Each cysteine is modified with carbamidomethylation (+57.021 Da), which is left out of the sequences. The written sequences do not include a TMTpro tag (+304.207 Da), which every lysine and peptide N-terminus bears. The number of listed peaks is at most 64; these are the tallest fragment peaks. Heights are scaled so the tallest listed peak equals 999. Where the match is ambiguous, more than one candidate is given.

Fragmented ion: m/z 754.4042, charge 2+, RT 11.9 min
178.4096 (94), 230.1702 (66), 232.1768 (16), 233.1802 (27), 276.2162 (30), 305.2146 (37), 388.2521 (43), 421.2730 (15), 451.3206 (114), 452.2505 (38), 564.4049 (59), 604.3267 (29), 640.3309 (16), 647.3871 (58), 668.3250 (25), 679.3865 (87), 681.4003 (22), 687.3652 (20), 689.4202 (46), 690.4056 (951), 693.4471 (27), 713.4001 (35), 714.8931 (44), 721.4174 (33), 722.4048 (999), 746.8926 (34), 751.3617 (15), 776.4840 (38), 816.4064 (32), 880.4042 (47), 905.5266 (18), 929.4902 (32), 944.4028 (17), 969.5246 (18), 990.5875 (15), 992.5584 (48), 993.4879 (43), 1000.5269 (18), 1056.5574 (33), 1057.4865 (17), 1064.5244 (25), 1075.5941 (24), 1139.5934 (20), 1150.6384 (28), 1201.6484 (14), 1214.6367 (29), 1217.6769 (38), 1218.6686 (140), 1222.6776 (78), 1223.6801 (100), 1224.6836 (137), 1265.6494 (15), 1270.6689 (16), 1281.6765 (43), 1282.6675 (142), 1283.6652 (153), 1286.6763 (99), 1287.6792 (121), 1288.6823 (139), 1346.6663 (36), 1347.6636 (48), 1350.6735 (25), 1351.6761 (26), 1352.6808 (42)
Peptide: M(+15.99)SEM(+15.99)ELK 90%
Error: +1.3 ppm
Intensity explained: 33%
Bond coverage: 6 of 6
Protein match: Protein PRRC2C (PRRC2C, Q9Y520)
Neutral mass: 1506.794 Da
Order not fixed by the main ion series: none
Fragment matches:
ion	m/z
cleaved tag	305.21
y1	451.32
b1	452.25
y2	564.40
b3-CH4SO	604.33
a3	640.33
b3	668.33
y3	693.45
precursor-CH4SO^2	722.40
b4-CH4SO	751.36
y4-CH4SO	776.48
b5-CH4SO	880.40
y5-CH4SO	905.53
b5	944.40
y5	969.52
y6-CH4SO	992.56
b6-CH4SO	993.49
y6	1056.56
b6	1057.49

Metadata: Biological source: Homo sapiens. Sample conditions: strain: HCT116; material: cell lysate; extract: soluble fraction after 48-58 °C heat gradient; multiplexed treatments: water control, O-acetyl-ADP-ribose, ADP-ribose, nicotinamide, NAD, AMP (1 mM each). Proteolysis: trypsin. The peptide ions were fragmented by HCD; the mass spectrometer was Orbitrap Fusion Lumos.